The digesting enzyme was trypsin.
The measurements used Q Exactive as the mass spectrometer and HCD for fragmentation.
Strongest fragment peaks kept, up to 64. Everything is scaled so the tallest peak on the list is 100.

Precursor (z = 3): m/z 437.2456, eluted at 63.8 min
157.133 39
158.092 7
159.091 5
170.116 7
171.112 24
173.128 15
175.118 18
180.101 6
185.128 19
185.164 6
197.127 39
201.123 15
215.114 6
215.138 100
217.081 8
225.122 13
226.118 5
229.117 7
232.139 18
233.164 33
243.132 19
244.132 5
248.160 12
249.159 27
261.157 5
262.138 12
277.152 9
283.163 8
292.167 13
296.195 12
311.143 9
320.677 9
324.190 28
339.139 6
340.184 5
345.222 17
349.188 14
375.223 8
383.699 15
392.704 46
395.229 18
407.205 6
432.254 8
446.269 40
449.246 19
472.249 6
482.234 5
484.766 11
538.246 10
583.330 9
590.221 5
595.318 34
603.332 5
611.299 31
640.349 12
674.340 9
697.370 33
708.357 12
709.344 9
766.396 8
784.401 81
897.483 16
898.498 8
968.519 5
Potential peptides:
1) EIVALSGGHTLGR [99%]
Formula: C56H96N18O18
Calculated monoisotopic mass: 1308.7150 Da
Matched intensity: 66%
Precursor neutral mass: 1308.715 Da
Fragment annotation: 157.133 [internal AL-CO] | 158.092 [y1-NH3] | 171.112 [internal VA] | 173.128 [internal LS-CO] | 175.118 [y1] | 185.128 [internal AL] | 201.123 [internal LS] | 215.114 [y2-NH3] | 215.138 [a2] | 225.122 [b2-H2O] | 232.139 [y2] | 243.132 [b2] | 283.163 [y5-H2O^2] | 292.167 [y5^2] | 320.677 [y6^2] | 324.190 [b3-H2O] | 339.139 [internal SGGH] | 340.184 [y7-H2O^2] | 345.222 [y3] | 349.188 [y7^2] | 383.699 [y8-H2O^2] | 392.704 [y8^2] | 395.229 [b4-H2O] | 446.269 [y4] | 449.246 [y9^2] | 484.766 [y10^2] | 583.330 [y5] | 640.349 [y6] | 697.370 [y7] | 766.396 [y8-H2O] | 784.401 [y8] | 897.483 [y9] | 968.519 [y10]